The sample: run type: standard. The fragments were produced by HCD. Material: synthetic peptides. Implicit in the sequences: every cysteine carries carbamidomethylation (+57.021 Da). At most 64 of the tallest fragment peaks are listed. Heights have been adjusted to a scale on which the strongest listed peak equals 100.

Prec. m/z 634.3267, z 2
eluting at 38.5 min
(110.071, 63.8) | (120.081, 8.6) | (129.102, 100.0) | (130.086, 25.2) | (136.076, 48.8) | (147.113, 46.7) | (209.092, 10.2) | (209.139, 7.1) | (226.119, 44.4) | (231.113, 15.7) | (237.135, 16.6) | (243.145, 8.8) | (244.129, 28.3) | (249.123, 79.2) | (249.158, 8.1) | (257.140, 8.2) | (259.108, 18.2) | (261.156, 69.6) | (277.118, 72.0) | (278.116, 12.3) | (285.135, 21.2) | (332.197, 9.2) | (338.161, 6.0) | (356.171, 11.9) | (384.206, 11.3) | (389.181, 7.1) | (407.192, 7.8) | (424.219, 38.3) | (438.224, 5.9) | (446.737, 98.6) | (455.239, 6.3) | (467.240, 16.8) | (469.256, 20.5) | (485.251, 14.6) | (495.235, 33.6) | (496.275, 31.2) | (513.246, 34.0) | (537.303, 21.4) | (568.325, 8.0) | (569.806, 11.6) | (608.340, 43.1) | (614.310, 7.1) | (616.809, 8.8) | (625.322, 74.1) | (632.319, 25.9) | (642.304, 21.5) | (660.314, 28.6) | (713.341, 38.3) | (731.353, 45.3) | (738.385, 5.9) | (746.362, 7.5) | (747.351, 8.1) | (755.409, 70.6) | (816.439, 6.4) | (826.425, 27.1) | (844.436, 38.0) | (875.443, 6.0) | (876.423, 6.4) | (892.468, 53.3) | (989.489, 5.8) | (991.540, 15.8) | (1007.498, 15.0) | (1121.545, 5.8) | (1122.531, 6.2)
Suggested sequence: EFVHFALYNK
Confidence: confident, 99%
Modified residues: none
Precursor error: -0.7 ppm
Explained intensity: 90%
Bonds covered: 9 of 9
Measured neutral mass: 1266.639 Da
Residues whose order the peaks leave open: none
Fragment assignments: 110.071 (imm. H), 120.081 (imm. F), 129.102 (y1-H2O), 130.086 (y1-NH3), 136.076 (imm. Y), 147.113 (y1), 209.139 (internal VH-CO), 237.135 (internal VH), 243.145 (y2-H2O), 244.129 (y2-NH3), 249.123 (a2), 257.140 (internal HF-CO), 259.108 (b2-H2O), 261.156 (y2), 277.118 (b2), 278.116 (internal YN), 285.135 (internal HF), 332.197 (internal FAL), 356.171 (internal HFA), 384.206 (internal FVH), 407.192 (y3-NH3), 424.219 (y3), 438.224 (y7-NH3++), 446.737 (y7++), 455.239 (internal VHFA), 469.256 (internal HFAL), 485.251 (a4), 495.235 (b4-H2O), 496.275 (y8++), 513.246 (b4), 537.303 (y4), 569.806 (y9++), 608.340 (y5), 625.322 (p-H2O++), 632.319 (a5), 642.304 (b5-H2O), 660.314 (b5), 713.341 (b6-H2O), 731.353 (b6), 738.385 (y6-NH3), 755.409 (y6), 816.439 (a7), 826.425 (b7-H2O), 844.436 (b7), 875.443 (y7-NH3), 892.468 (y7), 989.489 (b8-H2O), 991.540 (y8), 1007.498 (b8), 1121.545 (b9)